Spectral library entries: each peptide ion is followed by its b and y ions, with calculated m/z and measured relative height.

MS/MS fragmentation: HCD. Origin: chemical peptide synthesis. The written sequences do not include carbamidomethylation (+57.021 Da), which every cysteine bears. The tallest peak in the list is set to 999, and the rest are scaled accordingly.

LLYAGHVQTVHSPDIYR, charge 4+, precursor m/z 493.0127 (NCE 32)
175.12 120 y1
227.18 330 b2
332.18 190 y5(2+)
338.18 50 y2
375.69 70 y6(2+)
390.24 20 b3
444.22 290 y7(2+)
451.27 280 y3
484.58 140 y12(3+)
493.76 140 y8(2+)
503.59 260 y13(3+)
527.27 380 y14(3+)
544.28 50 y9(2+)
566.29 130 y4
581.63 819 y15(3+)
608.31 100 y10(2+)
619.32 140 y16(3+)
657.84 250 y11(2+)
663.35 999 y5
726.37 120 y12(2+)
750.38 659 y6
754.88 350 y13(2+)
790.40 290 y14(2+)
871.93 40 y15(2+)
887.44 390 y7
986.51 70 y8
1087.55 90 y9
1215.61 70 y10

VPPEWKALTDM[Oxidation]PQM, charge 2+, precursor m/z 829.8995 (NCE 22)
197.13 250 b2
375.17 437 y3
423.22 31 b4
522.21 156 y4
609.30 62 b5
637.23 31 y5
691.34 62 b12(2+)
731.84 187 y12(2+)
737.40 31 b6
738.28 94 y6
755.37 312 b13(2+)
780.37 999 y13(2+)
808.44 31 b7
921.52 125 b8
1050.50 31 y9
1137.59 94 b10
1236.58 62 y10
1284.63 219 b11
1462.67 343 y12

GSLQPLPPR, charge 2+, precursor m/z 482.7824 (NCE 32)
175.12 50 y1
258.14 40 b3
272.17 20 y2
290.18 20 y5(2+)
369.22 190 y3
386.20 20 b4
482.31 50 y4
483.26 50 b5
579.36 999 y5
707.42 60 y6

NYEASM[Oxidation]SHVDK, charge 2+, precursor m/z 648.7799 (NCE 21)
147.11 90 y1
262.14 230 y2
278.11 749 b2
361.21 110 y3
407.16 440 b3
445.71 20 y8(2+)
478.19 170 b4
498.27 70 y4
510.23 230 y9(2+)
565.23 30 b5
585.30 120 y5
591.76 380 y10(2+)
712.26 30 b6
732.33 100 y6
799.29 30 b7
819.37 460 y7
890.40 749 y8
936.35 80 b8
1019.45 999 y9
1035.42 170 b9
1150.45 110 b10

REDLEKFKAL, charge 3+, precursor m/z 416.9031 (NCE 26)
132.10 320 y1
203.14 130 y2
286.15 40 b2
303.70 150 y5(2+)
331.23 90 y3
368.22 40 y6(2+)
401.18 999 b3
424.77 390 y7(2+)
459.74 70 b7(2+)
478.30 290 y4
514.26 539 b4
523.79 430 b8(2+)
559.30 559 b9(2+)
606.40 340 y5
643.30 509 b5
735.44 100 y6
771.40 100 b6
918.47 70 b7

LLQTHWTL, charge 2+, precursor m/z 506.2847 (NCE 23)
132.10 380 y1
227.18 549 b2
233.15 110 y2
355.23 90 b3
393.20 100 y6(2+)
419.23 40 y3
440.74 190 b7(2+)
449.74 90 y7(2+)
556.29 70 y4
593.34 30 b5
657.34 220 y5
779.42 140 b6
785.39 999 y6
880.47 330 b7
898.48 280 y7

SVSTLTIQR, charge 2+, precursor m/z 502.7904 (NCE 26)
175.12 30 y1
187.11 380 b2
274.14 60 b3
303.18 40 y2
315.70 20 y5(2+)
375.19 20 b4
409.74 50 y7(2+)
416.26 80 y3
488.27 10 b5
517.31 330 y4
630.39 200 y5
731.44 160 y6
818.47 999 y7

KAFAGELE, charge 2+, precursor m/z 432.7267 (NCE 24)
148.06 999 y1
200.14 20 b2
261.14 340 y2
302.66 30 b6(2+)
347.21 50 b3
359.20 20 b7(2+)
418.24 100 b4
447.21 20 y4
475.27 60 b5
604.31 869 b6
665.31 10 y6
717.39 779 b7